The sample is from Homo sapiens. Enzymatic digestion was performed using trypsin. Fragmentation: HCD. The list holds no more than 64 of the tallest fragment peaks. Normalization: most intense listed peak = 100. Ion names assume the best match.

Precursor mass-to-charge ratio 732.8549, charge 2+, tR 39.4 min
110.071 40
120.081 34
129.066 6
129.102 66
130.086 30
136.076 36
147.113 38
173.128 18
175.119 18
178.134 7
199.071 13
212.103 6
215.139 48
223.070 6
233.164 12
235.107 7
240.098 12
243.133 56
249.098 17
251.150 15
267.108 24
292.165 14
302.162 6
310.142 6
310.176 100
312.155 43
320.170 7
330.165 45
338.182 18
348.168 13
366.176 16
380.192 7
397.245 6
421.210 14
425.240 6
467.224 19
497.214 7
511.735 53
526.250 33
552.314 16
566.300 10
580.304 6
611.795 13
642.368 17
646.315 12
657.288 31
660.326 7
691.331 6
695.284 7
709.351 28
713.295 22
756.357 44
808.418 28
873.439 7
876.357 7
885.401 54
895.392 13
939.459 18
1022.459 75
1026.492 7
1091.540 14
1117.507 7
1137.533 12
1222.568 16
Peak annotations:
* 110.071 = H immonium
* 129.102 = y1-H2O
* 130.086 = y1-NH3
* 136.076 = Y immonium
* 147.113 = y1
* 215.139 = a2
* 243.133 = b2
* 251.150 = int. IH
* 267.108 = int. HQ(deam)
* 292.165 = y2-H2O
* 310.176 = y2
* 312.155 = b3-H2O
* 320.170 = int. SIH-H2O
* 330.165 = b3
* 338.182 = int. SIH
* 366.176 = int. HQ(deam)V
* 380.192 = int. IHQ(deam)
* 421.210 = y3-H2O
* 425.240 = b4-H2O
* 467.224 = int. ESIH
* 497.214 = int. HQ(deam)VM
* 511.735 = y8^2
* 526.250 = y4
* 552.314 = a5
* 580.304 = b5
* 611.795 = y10^2
* 657.288 = y5
* 709.351 = b6
* 756.357 = y6
* 808.418 = b7
* 885.401 = y7
* 939.459 = b8
* 1022.459 = y8
* 1026.492 = b9
* 1137.533 = b10-H2O
* 1222.568 = y10
ID: LESIHQ(deam)VMSEYK
Conf.: 99%
Modifications: deamidation on Q6
Formula: C64H101N15O22S
Calculated monoisotopic mass: 1463.6966 Da
Species: Homo sapiens
Residues the ladder does not order: L1-E2